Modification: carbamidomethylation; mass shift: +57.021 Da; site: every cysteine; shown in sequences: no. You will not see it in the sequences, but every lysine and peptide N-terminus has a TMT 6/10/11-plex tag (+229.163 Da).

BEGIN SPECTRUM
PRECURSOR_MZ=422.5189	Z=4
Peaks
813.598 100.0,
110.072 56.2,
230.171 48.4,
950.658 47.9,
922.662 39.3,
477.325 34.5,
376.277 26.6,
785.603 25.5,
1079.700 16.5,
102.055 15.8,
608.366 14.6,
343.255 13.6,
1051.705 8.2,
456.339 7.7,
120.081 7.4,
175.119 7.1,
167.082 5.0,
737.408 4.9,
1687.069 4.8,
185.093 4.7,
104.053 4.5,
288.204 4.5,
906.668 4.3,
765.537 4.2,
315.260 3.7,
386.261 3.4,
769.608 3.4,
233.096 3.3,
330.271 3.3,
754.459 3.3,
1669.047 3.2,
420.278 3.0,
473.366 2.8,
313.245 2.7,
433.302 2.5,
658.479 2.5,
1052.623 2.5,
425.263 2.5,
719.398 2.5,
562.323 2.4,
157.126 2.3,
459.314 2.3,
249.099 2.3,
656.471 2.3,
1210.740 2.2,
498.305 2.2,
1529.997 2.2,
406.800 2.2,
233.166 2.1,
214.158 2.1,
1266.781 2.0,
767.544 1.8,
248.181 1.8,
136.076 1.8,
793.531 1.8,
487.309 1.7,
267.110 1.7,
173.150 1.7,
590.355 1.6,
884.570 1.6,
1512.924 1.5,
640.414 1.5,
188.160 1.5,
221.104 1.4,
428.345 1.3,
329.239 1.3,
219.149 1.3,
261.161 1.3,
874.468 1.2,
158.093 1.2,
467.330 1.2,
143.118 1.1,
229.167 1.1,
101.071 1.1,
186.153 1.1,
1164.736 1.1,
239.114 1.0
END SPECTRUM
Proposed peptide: LIKHEMTK, high
Formula: C68[13C]12H138N15[15N]3O18S | Precursor error: -0.3 ppm | Intensity explained: 80% | Cleavages seen: 7 of 7 | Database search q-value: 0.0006 | Source protein: Mitochondrial pyruvate carrier 1 (MPC1, Q9Y5U8) | Position in protein: 98-105 | Species: Homo sapiens | Measured neutral mass: 1686.046 Da | Order not fixed by the main ion series: none
Annotation: E immonium = 102.055, M immonium = 104.053, H immonium = 110.072, cleaved tag = 230.171, internal MT = 233.096, internal HE-CO = 239.114, internal HE-H2O = 249.099, internal HE = 267.110, a1+ = 315.260, b1+ = 343.255, y1+ = 376.277, a2+ = 428.345, b2+ = 456.339, y2-H2O+ = 459.314, y2+ = 477.325, y3-H2O+ = 590.355, y3+ = 608.366, y4-H2O+ = 719.398, y4+ = 737.408, a3+ = 785.603, b3+ = 813.598, y5+ = 874.468, a4+ = 922.662, b4+ = 950.658, a5+ = 1051.705, b5+ = 1079.700, b6+ = 1210.740, parent+ = 1687.069

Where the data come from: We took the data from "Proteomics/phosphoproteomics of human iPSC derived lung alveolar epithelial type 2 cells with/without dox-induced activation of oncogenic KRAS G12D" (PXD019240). The specimen is from Homo sapiens. Conditions of this sample: strain: iPSC line with NKX2-1 GFP and SFTPC tdTomato reporters; material: iPSC-derived alveolar epithelial type 2 cells; genotype: doxycycline-inducible KRAS G12D in AAVS1; extract: whole proteome; tmt mix: doxycycline vs vehicle. Proteolysis: trypsin. The instrument used was Q Exactive HF-X. Fragment peaks have been charge-reduced to 1+ wherever their charge could be determined.